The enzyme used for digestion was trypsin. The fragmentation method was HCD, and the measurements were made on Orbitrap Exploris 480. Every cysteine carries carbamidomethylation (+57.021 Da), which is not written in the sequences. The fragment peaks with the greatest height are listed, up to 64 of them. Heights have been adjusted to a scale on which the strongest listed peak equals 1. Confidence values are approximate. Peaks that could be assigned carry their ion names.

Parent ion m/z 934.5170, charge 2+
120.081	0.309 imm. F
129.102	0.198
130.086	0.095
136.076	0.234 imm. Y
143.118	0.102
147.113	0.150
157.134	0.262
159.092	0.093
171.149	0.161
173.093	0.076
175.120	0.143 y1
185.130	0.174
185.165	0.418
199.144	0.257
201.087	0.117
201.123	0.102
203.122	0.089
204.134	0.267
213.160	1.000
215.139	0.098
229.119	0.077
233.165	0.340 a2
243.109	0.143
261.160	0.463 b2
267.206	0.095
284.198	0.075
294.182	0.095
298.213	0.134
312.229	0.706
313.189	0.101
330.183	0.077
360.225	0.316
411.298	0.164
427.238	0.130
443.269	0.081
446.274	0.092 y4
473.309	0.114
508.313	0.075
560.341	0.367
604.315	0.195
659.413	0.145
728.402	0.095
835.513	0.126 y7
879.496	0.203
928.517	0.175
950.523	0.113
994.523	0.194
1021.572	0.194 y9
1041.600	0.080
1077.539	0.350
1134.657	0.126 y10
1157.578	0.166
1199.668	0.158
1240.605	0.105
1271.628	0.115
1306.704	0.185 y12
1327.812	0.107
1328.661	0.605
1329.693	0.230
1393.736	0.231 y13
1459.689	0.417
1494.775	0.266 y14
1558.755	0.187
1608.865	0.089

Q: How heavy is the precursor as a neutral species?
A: 1867.019 Da, i.e. (m/z − 1.00728) × 2.

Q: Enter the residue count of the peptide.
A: 17 amino acid residues.

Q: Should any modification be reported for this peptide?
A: No, nothing to report.

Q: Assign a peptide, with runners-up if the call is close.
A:
- IFITSGDLADYIIVTAR, 90%
Probably mixed in: VLVVMGNYDGYVSIGVGK (2+, m/z 935.50): y1 at 147.11 | y2 at 204.13 | b2 at 213.16 | b3 at 312.23 | y4 at 360.23 | b4 at 411.30 | y5 at 473.31 | y6 at 560.34 | y7 at 659.41 | y9 at 879.50 | y10 at 994.52 | y12 at 1271.63 | y13 at 1328.66 | y14 at 1459.69 | y15 at 1558.76